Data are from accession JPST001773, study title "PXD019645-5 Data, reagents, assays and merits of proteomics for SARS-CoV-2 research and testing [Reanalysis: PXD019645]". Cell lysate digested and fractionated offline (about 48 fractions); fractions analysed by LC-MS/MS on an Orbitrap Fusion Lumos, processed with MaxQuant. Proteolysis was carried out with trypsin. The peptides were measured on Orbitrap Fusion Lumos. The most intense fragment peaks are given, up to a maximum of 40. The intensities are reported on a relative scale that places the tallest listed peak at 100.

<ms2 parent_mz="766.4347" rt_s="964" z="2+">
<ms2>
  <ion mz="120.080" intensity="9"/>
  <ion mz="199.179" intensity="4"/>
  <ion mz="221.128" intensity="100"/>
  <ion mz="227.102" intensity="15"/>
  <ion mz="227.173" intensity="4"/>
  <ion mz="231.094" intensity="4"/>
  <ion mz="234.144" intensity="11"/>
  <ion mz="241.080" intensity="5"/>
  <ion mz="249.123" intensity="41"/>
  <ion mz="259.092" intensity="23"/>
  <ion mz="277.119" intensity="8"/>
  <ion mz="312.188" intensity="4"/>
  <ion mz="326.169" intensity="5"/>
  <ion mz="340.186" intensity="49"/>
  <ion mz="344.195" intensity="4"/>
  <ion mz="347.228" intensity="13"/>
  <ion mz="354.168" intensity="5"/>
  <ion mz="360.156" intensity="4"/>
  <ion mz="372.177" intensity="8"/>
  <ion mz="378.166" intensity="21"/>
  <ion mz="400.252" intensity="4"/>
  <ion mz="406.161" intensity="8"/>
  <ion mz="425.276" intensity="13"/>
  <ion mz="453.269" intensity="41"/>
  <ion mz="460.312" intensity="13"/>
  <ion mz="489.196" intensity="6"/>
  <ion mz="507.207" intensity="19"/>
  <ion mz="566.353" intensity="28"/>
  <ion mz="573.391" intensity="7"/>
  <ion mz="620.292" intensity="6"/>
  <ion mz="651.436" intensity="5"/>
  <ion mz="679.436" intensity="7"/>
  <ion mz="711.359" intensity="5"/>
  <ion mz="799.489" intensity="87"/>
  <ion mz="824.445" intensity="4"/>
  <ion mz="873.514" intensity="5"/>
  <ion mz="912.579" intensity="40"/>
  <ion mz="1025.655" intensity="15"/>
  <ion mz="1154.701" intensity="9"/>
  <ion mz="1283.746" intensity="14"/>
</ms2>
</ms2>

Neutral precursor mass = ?
First m/z − 1.00728, then × 2: 1530.855 Da.

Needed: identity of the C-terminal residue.
Residue: lysine (K).

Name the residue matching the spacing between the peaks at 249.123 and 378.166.
It works out to 129.043, which fits glutamate (E) (residue mass 129.043).

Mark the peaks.
234.144 -> y_2, 347.228 -> y_3, 460.312 -> y_4, 573.391 -> y_5, 799.489 -> y_7, 400.252 -> y_7++, 912.579 -> y_8, 1025.655 -> y_9, 1154.701 -> y_10, 1283.746 -> y_11, 249.123 -> b_2, 378.166 -> b_3, 507.207 -> b_4, 620.292 -> b_5, 360.156 -> b_3-H2O, 489.196 -> b_4-H2O, 221.128 -> a_2, 199.179 -> int. IL-CO, 227.102 -> int. PE, 227.173 -> int. IL, 241.080 -> int. EE-H2O, 259.092 -> int. EE, 277.119 -> int. FE, 340.186 -> int. LPE, 354.168 -> int. EEI-H2O, 372.177 -> int. EEI, 406.161 -> int. FEE, 453.269 -> int. EILP, 566.353 -> int. PEIII, 120.080 -> immonium F

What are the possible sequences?
TFEEILPEIIISK, secure, 99%

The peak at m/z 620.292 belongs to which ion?
What appears at m/z 620.292 is b_5, namely the first 5 residues (TFEEI), charge 1+.

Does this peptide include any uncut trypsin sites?
None were missed.

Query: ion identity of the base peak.
Identity of m/z 221.128: a_2 - the first 2 residues (TF), charge 1+, minus CO.

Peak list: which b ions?
b2, b3, b4 and b5.